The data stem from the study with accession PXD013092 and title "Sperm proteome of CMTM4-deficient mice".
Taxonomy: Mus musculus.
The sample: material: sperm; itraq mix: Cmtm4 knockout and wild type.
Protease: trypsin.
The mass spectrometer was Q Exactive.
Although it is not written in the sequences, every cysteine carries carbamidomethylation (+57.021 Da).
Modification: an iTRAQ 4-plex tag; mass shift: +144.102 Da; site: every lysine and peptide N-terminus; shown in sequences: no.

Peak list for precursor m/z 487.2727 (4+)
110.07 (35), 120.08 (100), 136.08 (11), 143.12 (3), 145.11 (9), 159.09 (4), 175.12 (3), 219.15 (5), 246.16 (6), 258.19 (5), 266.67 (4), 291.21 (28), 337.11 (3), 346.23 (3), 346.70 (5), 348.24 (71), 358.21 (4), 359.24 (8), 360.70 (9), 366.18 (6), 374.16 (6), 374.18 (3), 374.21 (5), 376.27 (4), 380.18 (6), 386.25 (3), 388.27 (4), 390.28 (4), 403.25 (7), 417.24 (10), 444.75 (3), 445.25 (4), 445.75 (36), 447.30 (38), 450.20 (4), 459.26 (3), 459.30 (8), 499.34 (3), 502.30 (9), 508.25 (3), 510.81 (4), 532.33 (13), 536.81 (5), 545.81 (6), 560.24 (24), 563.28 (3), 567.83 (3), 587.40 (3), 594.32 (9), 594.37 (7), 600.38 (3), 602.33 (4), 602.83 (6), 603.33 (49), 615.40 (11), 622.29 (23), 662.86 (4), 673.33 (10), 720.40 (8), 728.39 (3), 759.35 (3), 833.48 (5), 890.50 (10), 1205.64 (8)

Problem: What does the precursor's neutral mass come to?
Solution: Multiplying (m/z − 1.00728) by 4 gives a neutral mass of 1945.062 Da.

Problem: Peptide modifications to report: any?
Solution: Yes (deamidation on N2).

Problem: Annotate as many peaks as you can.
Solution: 120.08 -> imm(F) | 145.11 -> cleaved tag | 266.67 -> b2²⁺ | 291.21 -> y1 | 348.24 -> y2 | 360.70 -> b4²⁺ | 417.24 -> b5²⁺ | 445.75 -> b6²⁺ | 447.30 -> y3 | 502.30 -> b7²⁺ | 532.33 -> b2 | 536.81 -> b8-H2O²⁺ | 545.81 -> b8²⁺ | 594.32 -> b9-H2O²⁺ | 594.37 -> y4 | 603.33 -> b9²⁺ | 720.40 -> b4 | 833.48 -> b5 | 890.50 -> b6 | 1205.64 -> b9

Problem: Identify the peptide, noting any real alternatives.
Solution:
1. KN[Deamidated]GMIGLSDFFVGK (confidence 99%)

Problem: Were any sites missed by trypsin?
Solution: 1 found, after K1.

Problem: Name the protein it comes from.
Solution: Ropporin-1-like protein (Ropn1l, Q9EQ00), residues 202 to 215.

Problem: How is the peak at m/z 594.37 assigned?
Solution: m/z 594.37 is y4: the last 4 residues (FVGK), charge 1+.